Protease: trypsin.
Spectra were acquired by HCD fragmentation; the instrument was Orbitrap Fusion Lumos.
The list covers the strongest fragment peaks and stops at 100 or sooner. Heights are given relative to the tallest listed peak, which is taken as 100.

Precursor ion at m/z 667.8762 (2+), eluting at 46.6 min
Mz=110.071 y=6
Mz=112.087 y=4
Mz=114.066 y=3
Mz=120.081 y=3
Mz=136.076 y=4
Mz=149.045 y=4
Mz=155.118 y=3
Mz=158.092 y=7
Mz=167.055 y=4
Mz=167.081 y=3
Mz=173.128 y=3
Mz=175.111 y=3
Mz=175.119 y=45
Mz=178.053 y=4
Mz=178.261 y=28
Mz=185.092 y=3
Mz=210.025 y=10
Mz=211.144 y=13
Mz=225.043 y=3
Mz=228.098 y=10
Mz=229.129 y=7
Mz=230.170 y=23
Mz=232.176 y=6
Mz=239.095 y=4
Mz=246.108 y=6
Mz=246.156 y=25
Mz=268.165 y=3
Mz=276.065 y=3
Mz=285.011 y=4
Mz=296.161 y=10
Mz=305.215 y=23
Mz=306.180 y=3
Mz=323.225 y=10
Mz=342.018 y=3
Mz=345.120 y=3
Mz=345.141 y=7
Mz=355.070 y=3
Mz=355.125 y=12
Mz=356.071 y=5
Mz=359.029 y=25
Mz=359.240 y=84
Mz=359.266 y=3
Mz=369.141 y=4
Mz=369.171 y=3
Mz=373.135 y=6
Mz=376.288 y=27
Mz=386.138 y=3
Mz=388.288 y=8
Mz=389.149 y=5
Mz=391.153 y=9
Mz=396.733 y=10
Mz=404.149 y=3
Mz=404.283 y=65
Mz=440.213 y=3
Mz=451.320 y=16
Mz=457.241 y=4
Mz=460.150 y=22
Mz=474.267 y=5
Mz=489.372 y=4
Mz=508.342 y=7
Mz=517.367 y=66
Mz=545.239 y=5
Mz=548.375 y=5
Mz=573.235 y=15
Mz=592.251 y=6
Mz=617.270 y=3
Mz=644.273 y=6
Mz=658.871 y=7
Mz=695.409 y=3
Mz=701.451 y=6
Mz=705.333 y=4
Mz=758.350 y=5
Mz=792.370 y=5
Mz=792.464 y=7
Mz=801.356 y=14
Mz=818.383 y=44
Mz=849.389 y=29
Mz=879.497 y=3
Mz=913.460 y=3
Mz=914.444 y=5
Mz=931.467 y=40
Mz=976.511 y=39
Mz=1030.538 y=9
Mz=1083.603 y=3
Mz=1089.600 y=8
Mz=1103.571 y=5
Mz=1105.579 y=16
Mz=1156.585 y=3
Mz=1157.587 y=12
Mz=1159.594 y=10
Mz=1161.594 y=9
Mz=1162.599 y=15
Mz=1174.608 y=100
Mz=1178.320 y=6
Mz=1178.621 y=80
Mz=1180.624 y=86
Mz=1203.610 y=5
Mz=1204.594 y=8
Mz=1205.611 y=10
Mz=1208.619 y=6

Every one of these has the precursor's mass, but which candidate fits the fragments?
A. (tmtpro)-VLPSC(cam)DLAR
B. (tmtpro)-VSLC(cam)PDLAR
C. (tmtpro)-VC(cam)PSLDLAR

Candidate A. b and y ions matched: 11 for A, 8 for B and 8 for C.

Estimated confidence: 99%
Identified fragments: 112.087 [imm(R-NH3)], 158.092 [y1-NH3], 175.119 [y1], 229.129 [y2-NH3], 246.156 [y2], 305.215 [tag ion], 345.120 [int. PSC(cam)], 359.240 [y3], 376.288 [a1], 389.149 [int. C(cam)DL], 404.283 [b1], 457.241 [y4-NH3], 460.150 [int. PSC(cam)D], 474.267 [y4], 489.372 [a2], 517.367 [b2], 573.235 [int. PSC(cam)DL], 617.270 [y5-NH3], 644.273 [int. PSC(cam)DLA], 658.871 [precursor-H2O++], 701.451 [b4], 801.356 [y7-NH3], 818.383 [y7], 913.460 [y8-H2O], 914.444 [y8-NH3], 931.467 [y8], 976.511 [b6], 1089.600 [b7]